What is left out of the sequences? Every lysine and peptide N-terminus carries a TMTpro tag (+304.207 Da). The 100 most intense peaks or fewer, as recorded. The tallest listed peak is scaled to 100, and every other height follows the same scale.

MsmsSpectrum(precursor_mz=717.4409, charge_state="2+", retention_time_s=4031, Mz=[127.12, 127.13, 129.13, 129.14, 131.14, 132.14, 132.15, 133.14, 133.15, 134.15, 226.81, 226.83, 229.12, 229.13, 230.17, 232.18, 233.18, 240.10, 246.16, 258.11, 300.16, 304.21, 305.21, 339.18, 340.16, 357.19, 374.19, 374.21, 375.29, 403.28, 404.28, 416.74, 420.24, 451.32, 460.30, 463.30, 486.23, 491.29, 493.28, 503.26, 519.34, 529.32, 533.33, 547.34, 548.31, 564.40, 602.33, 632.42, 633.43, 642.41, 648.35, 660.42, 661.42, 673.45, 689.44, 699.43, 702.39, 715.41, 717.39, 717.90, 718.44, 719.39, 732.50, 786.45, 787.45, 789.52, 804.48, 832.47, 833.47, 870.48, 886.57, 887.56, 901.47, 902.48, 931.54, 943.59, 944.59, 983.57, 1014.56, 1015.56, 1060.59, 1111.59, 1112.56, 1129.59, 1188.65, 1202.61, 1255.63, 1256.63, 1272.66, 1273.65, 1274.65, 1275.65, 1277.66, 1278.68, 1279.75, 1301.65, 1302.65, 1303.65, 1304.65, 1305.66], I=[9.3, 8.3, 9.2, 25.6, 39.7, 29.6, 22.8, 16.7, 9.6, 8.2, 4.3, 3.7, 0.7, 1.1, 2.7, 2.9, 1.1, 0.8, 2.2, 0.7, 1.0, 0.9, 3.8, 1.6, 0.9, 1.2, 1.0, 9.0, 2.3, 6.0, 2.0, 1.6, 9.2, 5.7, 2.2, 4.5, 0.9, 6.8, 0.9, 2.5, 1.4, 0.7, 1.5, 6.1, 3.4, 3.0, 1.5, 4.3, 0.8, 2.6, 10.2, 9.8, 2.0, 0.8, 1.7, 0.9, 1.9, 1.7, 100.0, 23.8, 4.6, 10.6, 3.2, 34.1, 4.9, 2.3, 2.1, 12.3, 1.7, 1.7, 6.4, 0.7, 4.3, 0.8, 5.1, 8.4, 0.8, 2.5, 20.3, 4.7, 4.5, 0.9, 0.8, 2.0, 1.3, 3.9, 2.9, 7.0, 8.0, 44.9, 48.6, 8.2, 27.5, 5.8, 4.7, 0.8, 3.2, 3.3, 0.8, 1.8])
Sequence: WGPGPALK, probable
Modifications: only the fixed ones
Chemical formula: C56[13C]14H110N12[15N]4O15
Monoisotopic mass: 1432.8688 Da
Error: -1.1 ppm
Share of listed intensity explained: 31%
Backbone bonds with an ion: 6 of 7
Organism: Bdellovibrio bacteriovorus
Precursor neutral mass: 1432.867 Da
Residues the ladder does not order: P5-A6
Annotated peaks:
mz,ion
451.32,y_1
564.40,y_2
732.50,y_4
789.52,y_5
886.57,y_6
943.59,y_7
491.29,b_1
548.31,b_2
702.39,b_4
870.48,b_6
983.57,b_7
463.30,a_1
305.21,intact tag
127.12,reporter ion
127.13,reporter ion
129.13,reporter ion
129.14,reporter ion
131.14,reporter ion
132.14,reporter ion
132.15,reporter ion
133.14,reporter ion
133.15,reporter ion
134.15,reporter ion
944.59,y_7 13C
Probably mixed in: DIDALVEQAR (2+, m/z 717.40): y_2 246.16, y_3 374.21, y_4 503.26, b_2 533.33, y_5 602.33, b_3 648.35, y_6 715.41, b_4 719.39, y_7 786.45, b_5 832.47, y_8 901.47, b_6 931.54, y_9 1014.56, b_7 1060.59, b_8 1188.65

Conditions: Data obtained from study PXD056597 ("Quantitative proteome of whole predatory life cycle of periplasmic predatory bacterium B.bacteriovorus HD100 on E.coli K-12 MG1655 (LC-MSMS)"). The sample material stems from Bdellovibrio bacteriovorus HD100. Conditions of this sample: strain: HD100 and K-12 MG1655; material: cell pellet; genotype: wild type; medium: Ca/HEPES buffer. Digestion was done with trypsin. Recorded on Orbitrap Fusion Lumos.